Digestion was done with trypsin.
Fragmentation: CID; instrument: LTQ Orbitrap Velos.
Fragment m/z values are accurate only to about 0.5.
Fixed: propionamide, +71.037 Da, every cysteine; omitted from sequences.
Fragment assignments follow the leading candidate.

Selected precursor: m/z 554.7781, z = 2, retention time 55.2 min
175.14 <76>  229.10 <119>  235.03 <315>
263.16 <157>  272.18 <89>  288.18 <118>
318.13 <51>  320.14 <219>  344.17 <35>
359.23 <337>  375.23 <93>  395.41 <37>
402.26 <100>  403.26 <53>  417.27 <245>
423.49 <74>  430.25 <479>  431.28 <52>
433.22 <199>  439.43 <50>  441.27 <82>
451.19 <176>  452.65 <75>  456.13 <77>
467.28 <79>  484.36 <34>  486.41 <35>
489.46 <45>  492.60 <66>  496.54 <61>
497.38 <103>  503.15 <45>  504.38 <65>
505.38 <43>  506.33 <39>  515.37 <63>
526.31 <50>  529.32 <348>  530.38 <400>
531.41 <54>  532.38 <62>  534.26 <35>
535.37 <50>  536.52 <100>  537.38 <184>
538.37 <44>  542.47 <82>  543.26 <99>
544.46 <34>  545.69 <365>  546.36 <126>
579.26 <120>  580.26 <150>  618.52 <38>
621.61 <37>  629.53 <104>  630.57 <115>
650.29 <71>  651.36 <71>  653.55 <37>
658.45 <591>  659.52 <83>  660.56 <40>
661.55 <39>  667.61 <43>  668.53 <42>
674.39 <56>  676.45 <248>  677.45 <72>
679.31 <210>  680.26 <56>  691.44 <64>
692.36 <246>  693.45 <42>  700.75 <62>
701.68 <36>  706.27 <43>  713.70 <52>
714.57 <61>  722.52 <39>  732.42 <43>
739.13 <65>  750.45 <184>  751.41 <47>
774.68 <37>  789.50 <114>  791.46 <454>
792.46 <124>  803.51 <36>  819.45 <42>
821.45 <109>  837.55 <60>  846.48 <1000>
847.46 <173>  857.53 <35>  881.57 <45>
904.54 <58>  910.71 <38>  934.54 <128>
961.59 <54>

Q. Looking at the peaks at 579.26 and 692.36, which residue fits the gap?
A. gap=113.10; residue=leucine or isoleucine (L/I); residue mass=113.08

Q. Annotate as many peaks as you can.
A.
175.14,y1+
288.18,y2+
417.27,y3+
530.38,y4+
658.45,y5+
789.50,y6+
846.48,y7+
497.38,y8++
263.16,b2+
320.14,b3+
451.19,b4+
579.26,b5+
692.36,b6+
821.45,b7+
934.54,b8+
433.22,b4-H2O+
674.39,b6-H2O+
235.03,a2+
545.69,prec-H2O++
531.41,y4+ M+1
659.52,y5+ M+1
693.45,b6+ M+1
847.46,y7+ M+1

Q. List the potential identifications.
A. DFGMQIEIR
Estimated confidence: high, 99%
Not ruled out: none in contention

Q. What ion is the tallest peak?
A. m/z 846.48 is due to y7+, that is, the last 7 residues (GMQIEIR), charge 1+.